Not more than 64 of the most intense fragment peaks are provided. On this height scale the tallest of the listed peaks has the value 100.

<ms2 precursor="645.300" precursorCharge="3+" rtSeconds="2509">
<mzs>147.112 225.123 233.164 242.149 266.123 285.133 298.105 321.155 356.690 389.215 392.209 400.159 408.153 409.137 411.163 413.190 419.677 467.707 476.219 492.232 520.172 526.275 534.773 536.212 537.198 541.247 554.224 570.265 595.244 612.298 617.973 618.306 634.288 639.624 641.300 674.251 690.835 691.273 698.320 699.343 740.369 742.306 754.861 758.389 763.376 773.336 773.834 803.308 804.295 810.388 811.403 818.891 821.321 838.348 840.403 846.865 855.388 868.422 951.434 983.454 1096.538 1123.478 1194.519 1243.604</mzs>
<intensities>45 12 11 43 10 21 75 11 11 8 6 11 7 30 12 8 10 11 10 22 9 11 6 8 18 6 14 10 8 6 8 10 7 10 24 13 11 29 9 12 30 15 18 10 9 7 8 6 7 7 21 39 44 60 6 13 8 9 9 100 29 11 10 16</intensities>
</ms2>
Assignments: 147.112 y1, 298.105 y2, 554.224 y4, 691.273 y5, 838.348 y6, 419.677 y6^2, 951.434 y7, 476.219 y7^2, 1123.478 y9, 1194.519 y10, 773.336 y13^2, 846.865 y14^2, 242.149 b2, 389.215 b3, 526.275 b4, 641.300 b5, 321.155 b5^2, 740.369 b6, 811.403 b7, 868.422 b8, 983.454 b9, 492.232 b9^2, 1096.538 b10, 1243.604 b11, 690.835 b12^2, 754.861 b13^2, 818.891 b14^2, 408.153 y3-H2O, 409.137 y3-NH3, 536.212 y4-H2O, 537.198 y4-NH3, 674.251 y5-NH3, 821.321 y6-NH3, 411.163 y6-NH3^2, 467.707 y7-NH3^2, 225.123 b2-NH3, 810.388 b14-NH3^2, 639.624 precursor-NH3^3, 266.123 HQ internal, 285.133 FH internal, 400.159 FHD internal, 413.190 QFH internal, 541.247 FHQQ internal, 773.834 y13^2 13C
Peptide: LQFHDVAGDIFHQQC(triox)K
Probability: 85%
Other candidates: none close
Molecular formula: C84H124N24O27S | Bonds covered: 14 of 15 | Species: Homo sapiens | Precursor neutral mass: 1932.878 Da

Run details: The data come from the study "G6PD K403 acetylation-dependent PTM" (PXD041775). Species: Homo sapiens. The study asks which posttranslational modifications of G6PD depend on acetylation of lysine 403. Site-specifically acetylated, Flag-tagged G6PD (acetyl-K403, or a control variant) was expressed in HEK293T cells by genetic code expansion, co-expressed with active Fyn kinase or catalytically inactive Fyn. It was then immunoprecipitated and analysed by LC-MS/MS for modification sites. Cleaved with trypsin. How were the spectra acquired? On Q Exactive, using HCD.